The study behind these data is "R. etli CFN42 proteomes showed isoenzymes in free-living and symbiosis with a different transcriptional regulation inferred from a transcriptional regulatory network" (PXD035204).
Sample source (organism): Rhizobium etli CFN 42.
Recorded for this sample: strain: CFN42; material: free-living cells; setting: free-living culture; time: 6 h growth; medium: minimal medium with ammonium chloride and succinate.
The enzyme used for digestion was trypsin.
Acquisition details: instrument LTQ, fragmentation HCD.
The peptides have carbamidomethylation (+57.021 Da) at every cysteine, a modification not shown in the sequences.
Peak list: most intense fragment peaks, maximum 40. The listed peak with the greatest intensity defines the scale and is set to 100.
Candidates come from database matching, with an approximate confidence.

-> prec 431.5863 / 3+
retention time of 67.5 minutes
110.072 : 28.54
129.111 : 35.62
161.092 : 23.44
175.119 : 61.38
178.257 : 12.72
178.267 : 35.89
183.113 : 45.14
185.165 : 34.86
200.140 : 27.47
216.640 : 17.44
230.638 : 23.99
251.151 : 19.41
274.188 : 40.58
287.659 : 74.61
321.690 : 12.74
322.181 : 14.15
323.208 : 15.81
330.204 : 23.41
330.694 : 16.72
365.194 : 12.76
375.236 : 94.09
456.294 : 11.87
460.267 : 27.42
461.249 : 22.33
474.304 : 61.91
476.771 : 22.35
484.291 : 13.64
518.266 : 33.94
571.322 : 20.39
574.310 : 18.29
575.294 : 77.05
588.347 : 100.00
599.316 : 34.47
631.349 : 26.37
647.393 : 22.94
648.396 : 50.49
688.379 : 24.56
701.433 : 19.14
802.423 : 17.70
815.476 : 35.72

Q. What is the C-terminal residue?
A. That is arginine (R).

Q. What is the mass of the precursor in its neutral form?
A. Using (m/z − 1.00728) × 3, the mass is 1291.737 Da.

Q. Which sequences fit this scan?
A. QVLHNINVTVR (confidence 99%)

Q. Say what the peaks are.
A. 110.072 -> immonium H, 175.119 -> y1, 200.140 -> a2, 230.638 -> b4-18(2+), 251.151 -> int(LH), 274.188 -> y2, 287.659 -> b5-18(2+), 323.208 -> b3-18, 365.194 -> int(LHN), 375.236 -> y3, 456.294 -> y4-18, 460.267 -> b4-18, 461.249 -> b4-17, 474.304 -> y4, 476.771 -> y8(2+), 571.322 -> y5-17, 574.310 -> b5-18, 575.294 -> b5-17, 588.347 -> y5, 688.379 -> b6-17, 701.433 -> y6, 802.423 -> b7-17, 815.476 -> y7

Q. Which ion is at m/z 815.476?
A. m/z 815.476 is y7: the last 7 residues (NINVTVR), charge 1+.

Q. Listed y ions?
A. y1, y2, y3, y4, y5, y6, y7 and y8.

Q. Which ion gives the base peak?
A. m/z 588.347, ion y5, the last 5 residues (NVTVR), charge 1+.

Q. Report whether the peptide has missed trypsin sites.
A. Count: 0.